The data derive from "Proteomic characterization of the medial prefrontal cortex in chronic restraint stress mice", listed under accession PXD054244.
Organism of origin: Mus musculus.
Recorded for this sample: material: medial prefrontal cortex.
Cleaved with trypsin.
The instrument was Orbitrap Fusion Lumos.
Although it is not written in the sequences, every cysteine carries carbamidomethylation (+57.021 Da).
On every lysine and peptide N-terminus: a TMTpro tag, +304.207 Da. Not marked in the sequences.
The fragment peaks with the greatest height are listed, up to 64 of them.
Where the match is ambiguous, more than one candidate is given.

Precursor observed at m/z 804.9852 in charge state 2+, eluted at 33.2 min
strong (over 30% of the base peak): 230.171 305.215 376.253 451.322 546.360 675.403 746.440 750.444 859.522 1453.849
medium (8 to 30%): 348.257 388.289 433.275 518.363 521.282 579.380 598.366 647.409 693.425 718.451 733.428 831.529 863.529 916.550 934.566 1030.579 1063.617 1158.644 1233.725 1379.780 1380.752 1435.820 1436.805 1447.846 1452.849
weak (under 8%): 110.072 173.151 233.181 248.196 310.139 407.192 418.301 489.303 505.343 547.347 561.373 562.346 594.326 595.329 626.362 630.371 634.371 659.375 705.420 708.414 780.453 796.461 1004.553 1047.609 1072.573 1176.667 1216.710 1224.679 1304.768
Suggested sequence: AGLEAIGNQK
Reliability: high
Alternative assignments: -
Formula: C58[13C]14H123N15[15N]4O21; Monoisotopic mass: 1607.9492 Da; Mass error: +4.1 ppm; Share of listed intensity explained: 67%; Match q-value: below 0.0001; Protein match: SPARC-like protein 1 (Sparcl1, P70663); Organism: Mus musculus; Observed mass: 1607.956 Da; Residues whose order the peaks leave open: none
Assigned peaks:
| m/z | ion |
|---|---|
| 305.215 | whole tag |
| 348.257 | a1 |
| 376.253 | b1 |
| 433.275 | b2 |
| 451.322 | y1 |
| 518.363 | a3 |
| 546.360 | b3 |
| 561.373 | y2-H2O |
| 562.346 | y2-NH3 |
| 579.380 | y2 |
| 647.409 | a4 |
| 675.403 | b4 |
| 693.425 | y3 |
| 733.428 | y4-NH3 |
| 746.440 | b5 |
| 750.444 | y4 |
| 796.461 | prec-NH3 2+ |
| 831.529 | a6 |
| 859.522 | b6 |
| 863.529 | y5 |
| 916.550 | b7 |
| 934.566 | y6 |
| 1030.579 | b8 |
| 1063.617 | y7 |
| 1158.644 | b9 |
| 1233.725 | y9 |